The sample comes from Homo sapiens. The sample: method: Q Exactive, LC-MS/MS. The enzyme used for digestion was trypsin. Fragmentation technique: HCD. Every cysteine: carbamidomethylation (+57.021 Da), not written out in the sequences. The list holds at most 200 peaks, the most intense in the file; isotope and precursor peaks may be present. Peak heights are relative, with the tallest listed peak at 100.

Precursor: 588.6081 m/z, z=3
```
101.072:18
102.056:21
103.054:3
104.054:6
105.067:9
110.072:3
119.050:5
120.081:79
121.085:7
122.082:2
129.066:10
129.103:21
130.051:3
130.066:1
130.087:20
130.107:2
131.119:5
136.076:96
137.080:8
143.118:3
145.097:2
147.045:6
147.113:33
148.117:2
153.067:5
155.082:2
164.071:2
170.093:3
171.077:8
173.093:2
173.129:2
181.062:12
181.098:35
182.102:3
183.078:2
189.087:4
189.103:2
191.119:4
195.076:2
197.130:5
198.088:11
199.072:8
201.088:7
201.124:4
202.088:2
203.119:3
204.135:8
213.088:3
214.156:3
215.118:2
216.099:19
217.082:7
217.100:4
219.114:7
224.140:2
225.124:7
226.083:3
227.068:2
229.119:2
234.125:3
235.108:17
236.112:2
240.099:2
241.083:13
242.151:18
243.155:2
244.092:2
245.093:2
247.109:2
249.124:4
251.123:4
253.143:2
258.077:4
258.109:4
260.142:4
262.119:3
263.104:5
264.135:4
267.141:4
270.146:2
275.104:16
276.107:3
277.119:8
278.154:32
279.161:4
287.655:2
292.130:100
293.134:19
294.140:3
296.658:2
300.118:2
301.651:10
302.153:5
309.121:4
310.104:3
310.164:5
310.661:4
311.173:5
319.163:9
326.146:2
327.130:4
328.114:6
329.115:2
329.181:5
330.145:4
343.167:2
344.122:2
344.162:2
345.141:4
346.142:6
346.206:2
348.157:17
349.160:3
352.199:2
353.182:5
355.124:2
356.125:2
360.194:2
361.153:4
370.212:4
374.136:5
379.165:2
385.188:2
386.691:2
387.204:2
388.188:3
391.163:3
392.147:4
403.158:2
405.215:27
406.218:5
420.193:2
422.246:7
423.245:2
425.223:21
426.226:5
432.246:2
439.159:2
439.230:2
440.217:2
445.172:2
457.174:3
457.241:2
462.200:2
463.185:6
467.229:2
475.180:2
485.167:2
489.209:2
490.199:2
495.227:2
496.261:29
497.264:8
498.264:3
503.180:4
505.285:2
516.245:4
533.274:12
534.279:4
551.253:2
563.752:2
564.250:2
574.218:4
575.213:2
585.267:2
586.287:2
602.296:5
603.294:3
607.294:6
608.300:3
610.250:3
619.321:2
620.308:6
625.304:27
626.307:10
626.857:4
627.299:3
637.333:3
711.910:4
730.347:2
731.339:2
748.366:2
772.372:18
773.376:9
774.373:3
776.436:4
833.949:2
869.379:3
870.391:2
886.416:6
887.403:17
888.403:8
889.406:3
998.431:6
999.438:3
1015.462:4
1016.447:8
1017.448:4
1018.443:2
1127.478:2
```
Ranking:
1) YQLQSQEN(deam)FEAFMK (confidence 0.95)
Chemical formula: C79H114N18O26S; Calculated mass: 1762.7872 Da; Precursor error: +8.6 ppm; Backbone bonds with an ion: 12 of 13; Source protein: Fatty acid-binding protein, liver (FABP1, P07148); Residues: 7-20; Organism: Homo sapiens; Precursor neutral mass: 1762.802 Da
Assignments: 292.130: b2, 136.076: imm(Y), 120.081: imm(F), 147.113: y1, 278.154: y2, 496.261: y4, 405.215: b3, 625.304: y5, 129.103: y1-H2O, 102.056: imm(E), 425.223: y3, 130.087: y1-NH3, 216.099: internal QS, 293.134: b2+i, 101.072: imm(Q), 772.372: y6, 242.151: internal QL, 887.403: y7, 235.108: internal N(deam)F-CO, 348.157: internal FEA, 275.104: b2-NH3, 533.274: b4, 198.088: internal QS-H2O, 626.307: y5+i, 773.376: y6+i, 888.403: y7+i, 277.119: internal FE, 497.264: y4+i, 137.080: imm(Y)+i, 1016.447: y8, 201.088: internal EA, 121.085: imm(F)+i, 219.114: internal AF, 607.294: y5-H2O, 104.054: imm(M), 998.431: y8-H2O, 463.185: internal N(deam)FEA, 620.308: b5, 406.218: b3+i, 602.296: b5-H2O, 426.226: y3+i, 374.136: internal EN(deam)F-H2O, 263.104: internal N(deam)F, 311.173: internal LQS-H2O, 329.181: internal LQS, 260.142: y2-H2O, 392.147: internal EN(deam)F, 217.100: internal QS+i, 249.124: internal FE-CO, 345.141: internal SQE, 264.135: a2, 327.130: internal SQE-H2O, 191.119: internal AF-CO, 1017.448: y8+i, 258.109: internal QE, 330.145: internal FEA-H2O, 516.245: b4-NH3, 534.279: b4+i, 370.212: internal QLQ, 349.160: internal FEA+i, 294.140: b2+2i, 999.438: y8-H2O+i, 498.264: y4+2i, 889.406: y7+2i, 214.156: internal QL-CO, 603.294: b5-H2O+i, 276.107: b2-NH3+i, 608.300: y5-H2O+i, 774.373: y6+2i, 388.188: b3-NH3, 236.112: internal N(deam)F-CO+i, 564.250: y9-H2O²⁺+i, 387.204: b3-H2O, 495.227: internal FEAF, 240.099: internal QE-H2O, 563.752: y9-H2O²⁺, 731.339: b6-NH3, 748.366: b6, 173.093: internal EA-CO, 183.078: internal EA-H2O, 148.117: y1+i, 386.691: y6²⁺, 457.241: internal QLQS, 1018.443: y8+2i, 243.155: internal QL+i, 1127.478: y9-NH3